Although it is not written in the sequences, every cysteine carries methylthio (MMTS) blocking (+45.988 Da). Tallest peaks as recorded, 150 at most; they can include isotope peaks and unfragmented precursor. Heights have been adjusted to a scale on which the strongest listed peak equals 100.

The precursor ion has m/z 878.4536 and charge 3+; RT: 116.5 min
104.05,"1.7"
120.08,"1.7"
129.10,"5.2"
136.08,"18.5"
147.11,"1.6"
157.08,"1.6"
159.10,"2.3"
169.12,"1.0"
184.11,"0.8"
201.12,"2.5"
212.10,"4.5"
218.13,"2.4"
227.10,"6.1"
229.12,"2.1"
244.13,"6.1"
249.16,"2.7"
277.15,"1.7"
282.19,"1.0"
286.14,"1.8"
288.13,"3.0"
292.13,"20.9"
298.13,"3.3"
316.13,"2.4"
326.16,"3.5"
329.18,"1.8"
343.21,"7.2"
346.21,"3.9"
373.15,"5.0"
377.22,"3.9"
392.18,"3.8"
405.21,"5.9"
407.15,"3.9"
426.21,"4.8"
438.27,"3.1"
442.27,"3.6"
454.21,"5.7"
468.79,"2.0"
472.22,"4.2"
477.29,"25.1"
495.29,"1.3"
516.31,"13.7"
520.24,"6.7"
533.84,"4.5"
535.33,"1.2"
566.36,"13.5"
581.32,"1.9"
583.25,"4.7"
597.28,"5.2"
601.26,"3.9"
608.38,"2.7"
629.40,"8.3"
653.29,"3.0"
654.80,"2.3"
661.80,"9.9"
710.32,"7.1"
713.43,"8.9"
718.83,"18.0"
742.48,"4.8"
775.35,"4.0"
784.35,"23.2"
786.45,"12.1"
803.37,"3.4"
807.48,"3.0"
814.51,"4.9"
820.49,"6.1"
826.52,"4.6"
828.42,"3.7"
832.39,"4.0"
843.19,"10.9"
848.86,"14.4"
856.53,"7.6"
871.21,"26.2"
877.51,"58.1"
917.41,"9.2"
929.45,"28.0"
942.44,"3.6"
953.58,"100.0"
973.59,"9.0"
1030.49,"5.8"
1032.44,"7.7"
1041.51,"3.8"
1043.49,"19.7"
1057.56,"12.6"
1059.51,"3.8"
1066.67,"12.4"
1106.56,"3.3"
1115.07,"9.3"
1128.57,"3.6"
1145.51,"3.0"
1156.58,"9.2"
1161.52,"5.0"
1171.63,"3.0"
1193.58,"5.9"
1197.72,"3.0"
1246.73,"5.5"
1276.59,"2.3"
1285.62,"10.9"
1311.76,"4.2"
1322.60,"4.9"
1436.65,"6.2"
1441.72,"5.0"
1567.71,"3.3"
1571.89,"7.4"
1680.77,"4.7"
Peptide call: GAYIDPNKGNYENMLPNLLGLQAK
Probability correct: 99%
Also possible: none
Calculated monoisotopic mass: 2632.3319 Da
Precursor error: +2.7 ppm
Explained intensity: 50%
Observed mass: 2632.339 Da
Assignments: 147.11 -> y1, 346.21 -> y3, 516.31 -> y5, 629.40 -> y6, 742.48 -> y7, 856.53 -> y8, 953.58 -> y9, 477.29 -> y9^2+, 1066.67 -> y10, 533.84 -> y10^2+, 1197.72 -> y11, 1311.76 -> y12, 1057.56 -> y19^2+, 1115.07 -> y20^2+, 1171.63 -> y21^2+, 292.13 -> b3, 405.21 -> b4, 520.24 -> b5, 1030.49 -> b10, 1193.58 -> b11, 597.28 -> b11^2+, 1322.60 -> b12, 661.80 -> b12^2+, 1436.65 -> b13, 718.83 -> b13^2+, 784.35 -> b14^2+, 1680.77 -> b15, 129.10 -> y1-18, 329.18 -> y3-17, 442.27 -> y4-17, 1106.56 -> y20-17^2+, 653.29 -> b12-17^2+, 710.32 -> b13-17^2+, 775.35 -> b14-18^2+, 377.22 -> a4, 184.11 -> internal PN-28, 212.10 -> internal PN, 229.12 -> internal ID, 249.16 -> internal YI-28, 277.15 -> internal YI, 392.18 -> internal YID, 438.27 -> internal LPNL, 495.29 -> internal PNLLG, 608.38 -> internal PNLLGL, 104.05 -> immonium M, 136.08 -> immonium Y

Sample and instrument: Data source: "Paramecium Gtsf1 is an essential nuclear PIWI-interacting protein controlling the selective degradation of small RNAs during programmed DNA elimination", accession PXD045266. The specimen is from Paramecium triaurelia. The study asks how germline-specific scnRNAs are selected during programmed DNA elimination in Paramecium and identifies Gtsf1 as a Ptiwi09 partner. For the proteomics, 3xFLAG-Ptiwi09-expressing cells and non-transformed control cells near the onset of autogamy were used for anti-FLAG immunoprecipitation. Co-purified proteins were compared by label-free MS: four Ptiwi09 IP replicates against two control IP replicates. The protein sample was treated with trypsin for digestion. What were the spectra measured on? LTQ Orbitrap Elite.